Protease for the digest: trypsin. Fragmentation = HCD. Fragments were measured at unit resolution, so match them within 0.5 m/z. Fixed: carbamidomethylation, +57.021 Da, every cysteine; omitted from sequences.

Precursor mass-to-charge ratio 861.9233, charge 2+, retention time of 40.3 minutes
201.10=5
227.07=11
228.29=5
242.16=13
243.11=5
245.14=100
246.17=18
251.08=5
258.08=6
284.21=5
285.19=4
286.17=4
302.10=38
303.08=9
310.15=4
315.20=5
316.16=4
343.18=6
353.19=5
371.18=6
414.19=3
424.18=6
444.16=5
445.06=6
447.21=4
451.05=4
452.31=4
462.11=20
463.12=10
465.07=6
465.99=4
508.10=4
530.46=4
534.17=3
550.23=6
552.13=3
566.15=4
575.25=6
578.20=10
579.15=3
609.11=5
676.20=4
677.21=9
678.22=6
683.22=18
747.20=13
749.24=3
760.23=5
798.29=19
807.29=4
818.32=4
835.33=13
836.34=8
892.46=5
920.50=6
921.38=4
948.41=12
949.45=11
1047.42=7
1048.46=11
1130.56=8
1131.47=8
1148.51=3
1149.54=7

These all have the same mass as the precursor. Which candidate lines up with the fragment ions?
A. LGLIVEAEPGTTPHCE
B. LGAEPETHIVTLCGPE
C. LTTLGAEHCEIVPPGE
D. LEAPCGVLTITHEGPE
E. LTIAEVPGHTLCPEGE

The peptide is LGAEPETHIVTLCGPE (B). Matched b and y fragment ions: 3 for A, 12 for B, 3 for C, 3 for D and 1 for E.

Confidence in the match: 99%
Fragment assignments: 245.14 y2, 302.10 y3, 462.11 y4, 575.25 y5, 676.20 y6, 677.21 y12++, 242.16 b3, 371.18 b4, 835.33 b8, 948.41 b9, 1047.42 b10, 1148.51 b11, 227.07 y2-H2O, 444.16 y4-H2O, 353.19 b4-H2O, 1130.56 b11-H2O, 343.18 a4, 836.34 b8 13C